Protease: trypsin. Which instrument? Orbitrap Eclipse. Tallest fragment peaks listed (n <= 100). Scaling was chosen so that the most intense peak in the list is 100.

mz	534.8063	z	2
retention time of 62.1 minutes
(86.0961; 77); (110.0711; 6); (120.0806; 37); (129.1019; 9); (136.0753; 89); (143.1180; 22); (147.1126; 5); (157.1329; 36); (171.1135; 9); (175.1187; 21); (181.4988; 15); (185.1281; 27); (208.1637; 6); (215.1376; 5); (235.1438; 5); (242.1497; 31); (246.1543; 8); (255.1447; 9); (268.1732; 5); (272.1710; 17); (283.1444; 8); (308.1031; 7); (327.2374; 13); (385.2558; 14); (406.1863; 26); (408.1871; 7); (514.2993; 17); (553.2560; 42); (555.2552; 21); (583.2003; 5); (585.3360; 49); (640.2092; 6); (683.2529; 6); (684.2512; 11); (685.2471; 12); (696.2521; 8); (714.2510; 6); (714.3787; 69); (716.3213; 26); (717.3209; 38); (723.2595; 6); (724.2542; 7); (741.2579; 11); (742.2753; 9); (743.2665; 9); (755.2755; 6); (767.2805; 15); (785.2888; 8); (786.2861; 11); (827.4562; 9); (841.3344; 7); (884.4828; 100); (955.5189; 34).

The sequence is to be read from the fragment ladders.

The precursor sits at m/z 534.8063 with charge 2+, so the neutral mass is 1067.598 Da.

y series, read from the C-terminus, starting from water plus a proton (19.018):
y1 175.1187: +156.1009 = R
y2 272.1710: +97.0523 = P
y3 385.2558: +113.0848 = L/I
y4 514.2993: +129.0435 = E
y5 585.3360: +71.0367 = A
y6 714.3787: +129.0427 = E
y7 827.4562: +113.0775 = L/I
y8 884.4828: +57.0266 = G
y9 955.5189: +71.0361 = A
Spacing between the final y ion and MH+: 113.09 = L/I

b ladder, starting at 1.007 for a proton, read from the N-terminus:
b2 185.1281: +184.1208 = a gap, perhaps A + L/I
b3 242.1497: +57.0216 = G

The spectrum is assigned to LAGLEAEIPR, calculated mass 1067.598 Da. The masses do not tell L from I, so that choice is not read from the ladders.

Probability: 99%
Annotated peaks: 884.48: y8, 86.10: imm L/I, 714.38: y6, 585.34: y5, 157.13: a2, 955.52: y9, 242.15: b3, 185.13: b2, 143.12: internal GL-CO, 175.12: y1, 272.17: y2, 514.30: y4, 385.26: y3, 171.11: internal GL, 255.14: y2-NH3, 827.46: y7